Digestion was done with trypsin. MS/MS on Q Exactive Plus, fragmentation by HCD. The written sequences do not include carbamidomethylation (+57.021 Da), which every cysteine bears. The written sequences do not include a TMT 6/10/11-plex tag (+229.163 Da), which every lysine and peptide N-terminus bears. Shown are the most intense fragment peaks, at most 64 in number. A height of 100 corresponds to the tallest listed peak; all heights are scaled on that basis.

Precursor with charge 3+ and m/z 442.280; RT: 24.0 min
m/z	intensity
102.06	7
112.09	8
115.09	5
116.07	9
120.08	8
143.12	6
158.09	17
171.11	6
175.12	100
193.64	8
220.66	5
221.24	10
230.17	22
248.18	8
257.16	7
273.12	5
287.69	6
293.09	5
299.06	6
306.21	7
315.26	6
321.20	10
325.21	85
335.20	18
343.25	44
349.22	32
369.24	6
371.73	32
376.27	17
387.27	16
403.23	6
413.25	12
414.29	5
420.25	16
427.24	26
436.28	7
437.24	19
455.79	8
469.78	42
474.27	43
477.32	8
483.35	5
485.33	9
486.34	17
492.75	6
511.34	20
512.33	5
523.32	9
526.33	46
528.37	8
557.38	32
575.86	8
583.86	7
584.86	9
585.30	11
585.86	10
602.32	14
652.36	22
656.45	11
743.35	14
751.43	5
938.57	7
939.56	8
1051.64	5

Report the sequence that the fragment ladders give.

The precursor appears at m/z 442.280 with charge 3+; its neutral mass is 1323.818 Da.

y ions in order from the C-terminus, measured from water plus a proton (19.018):
y1 175.12: +156.10 = R
y3 387.27: +212.15 = tentatively L/I + V, order unknown
y4 486.34: +99.07 = V
y5 557.38: +71.04 = A
y6 656.45: +99.07 = V
y? 939.56: +283.11 = an unread stretch
The whole peptide (MH+) lies 385.27 above the last y ion, matching R with the terminal +229.16

b series from the N-terminal end, starting value H+ (1.007):
b? 938.57: +937.56 = an unread stretch
b? 1051.64: +113.07 = L/I
Subtract the last b ion from the whole peptide (MH+, less water): 255.17 = tentatively R + V, order unknown

Joining the ladders at b 1051.64 and y 175.12: 99.07 = V

Together the steps give R[283.11 Da]VAVLVR, with each open stretch written as its mass. L is written for L/I.

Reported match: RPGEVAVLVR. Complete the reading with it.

Gap 283.11 -> PGE (283.117)
Calculated mass 1323.819 Da; observed 1323.818 Da.

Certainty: 99%
Peak annotations:
102.06,Imm-E
112.09,Imm-R-NH3
143.12,VA-CO internal
158.09,y1-NH3
171.11,VA internal
175.12,y1
193.64,b1++
230.17,intact tag
257.16,y2-NH3
335.20,b4++
387.27,y3
413.25,y8-NH3++
420.25,b6++
436.28,precursor-H2O+++
469.78,b7++
486.34,y4
523.32,b3-NH3
526.33,b8++
557.38,y5
575.86,b9++
652.36,b4-NH3
656.45,y6
751.43,b5-NH3
938.57,b7
939.56,y9
1051.64,b8